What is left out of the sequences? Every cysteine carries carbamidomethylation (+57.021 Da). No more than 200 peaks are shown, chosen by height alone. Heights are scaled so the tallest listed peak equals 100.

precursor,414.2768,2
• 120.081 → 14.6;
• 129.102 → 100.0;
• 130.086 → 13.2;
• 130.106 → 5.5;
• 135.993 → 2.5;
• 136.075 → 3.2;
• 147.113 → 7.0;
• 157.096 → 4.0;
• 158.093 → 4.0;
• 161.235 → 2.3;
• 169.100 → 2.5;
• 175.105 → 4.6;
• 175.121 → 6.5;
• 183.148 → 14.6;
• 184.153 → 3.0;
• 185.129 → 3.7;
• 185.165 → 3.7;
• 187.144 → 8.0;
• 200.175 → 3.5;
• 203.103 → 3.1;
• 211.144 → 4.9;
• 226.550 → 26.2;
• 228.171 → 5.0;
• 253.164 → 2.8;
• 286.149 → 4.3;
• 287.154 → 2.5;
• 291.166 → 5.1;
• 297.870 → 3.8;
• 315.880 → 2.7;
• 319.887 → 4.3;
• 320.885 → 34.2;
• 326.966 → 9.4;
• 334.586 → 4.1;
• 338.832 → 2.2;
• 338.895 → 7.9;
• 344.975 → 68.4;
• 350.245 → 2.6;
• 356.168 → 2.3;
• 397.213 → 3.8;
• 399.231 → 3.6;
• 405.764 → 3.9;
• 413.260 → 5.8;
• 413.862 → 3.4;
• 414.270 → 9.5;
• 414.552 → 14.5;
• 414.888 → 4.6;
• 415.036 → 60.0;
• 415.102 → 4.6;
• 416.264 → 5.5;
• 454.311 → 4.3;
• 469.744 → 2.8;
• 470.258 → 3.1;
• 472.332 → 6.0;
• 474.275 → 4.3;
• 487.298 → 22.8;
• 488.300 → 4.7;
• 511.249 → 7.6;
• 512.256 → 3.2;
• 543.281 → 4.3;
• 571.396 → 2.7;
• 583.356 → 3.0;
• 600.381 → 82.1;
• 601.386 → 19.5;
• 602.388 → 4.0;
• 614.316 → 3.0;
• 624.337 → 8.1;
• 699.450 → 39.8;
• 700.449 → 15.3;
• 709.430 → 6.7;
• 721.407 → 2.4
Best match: KVLALRQ
Match confidence: 0.95
Mods: none; Formula: C37H70N12O9; Monoisotopic mass: 826.5389 Da; Precursor mass error: +0.2 ppm; Explained intensity: 29%; Backbone bonds with an ion: 4 of 6; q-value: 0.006; Precursor neutral mass: 826.539 Da; Order taken from the database: L5-Q7
Fragment matches:
200.175,a2
211.144,b2-NH3
228.171,b2
286.149,y2-NH3
399.231,y3-NH3
405.764,parent-NH3²⁺
416.264,y3
454.311,int LALR
487.298,y4
488.300,y4 M+1
583.356,y5-NH3
600.381,y5
601.386,y5 M+1
602.388,y5 M+2
699.450,y6
700.449,y6 M+1

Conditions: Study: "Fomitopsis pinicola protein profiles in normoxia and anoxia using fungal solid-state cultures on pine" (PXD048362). The sample material stems from Fomitopsis pinicola. Digestion enzyme: trypsin. The data come from Orbitrap Exploris 480.